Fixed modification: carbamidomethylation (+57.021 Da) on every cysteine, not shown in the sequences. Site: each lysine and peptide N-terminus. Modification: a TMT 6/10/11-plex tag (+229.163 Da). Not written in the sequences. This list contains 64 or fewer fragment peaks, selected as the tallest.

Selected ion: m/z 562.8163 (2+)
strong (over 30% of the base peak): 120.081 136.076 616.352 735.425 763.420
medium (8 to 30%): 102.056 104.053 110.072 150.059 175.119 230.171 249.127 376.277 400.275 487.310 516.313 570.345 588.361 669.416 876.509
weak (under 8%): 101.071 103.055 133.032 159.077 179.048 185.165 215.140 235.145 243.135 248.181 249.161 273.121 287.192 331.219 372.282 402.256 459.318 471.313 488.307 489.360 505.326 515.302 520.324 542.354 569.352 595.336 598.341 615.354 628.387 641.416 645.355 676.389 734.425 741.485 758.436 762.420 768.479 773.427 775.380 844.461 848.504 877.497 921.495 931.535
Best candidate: GISEFIVM
Probability correct: 0.99
Chemical formula: C49[13C]4H86N9[15N]O14S
Theoretical neutral mass: 1123.6150 Da
Intensity explained: 63%
Bond coverage: 7 of 7
Precursor neutral mass: 1123.618 Da
Specificity: one end was not made by the enzyme
Interpreted peaks:
616.352: b(4)
763.420: b(5)
120.081: Imm-F
735.425: a(5)
150.059: y(1)
230.171: whole tag
588.361: a(4)
876.509: b(6)
487.310: b(3)
400.275: b(2)
249.127: y(2)
102.056: Imm-E
104.053: Imm-M
848.504: a(6)
372.282: a(2)
287.192: b(1)
598.341: b(4)-H2O
459.318: a(3)

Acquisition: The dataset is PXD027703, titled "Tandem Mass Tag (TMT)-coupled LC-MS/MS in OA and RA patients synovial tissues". The biological material was derived from Homo sapiens. Conditions of this sample: run type: fraction series; material: synovial tissue; mixed groups: rheumatoid arthritis pools and osteoarthritis pools; extract: high pH reversed-phase peptide fraction. Enzyme: trypsin. MS/MS on Q Exactive, fragmentation by HCD.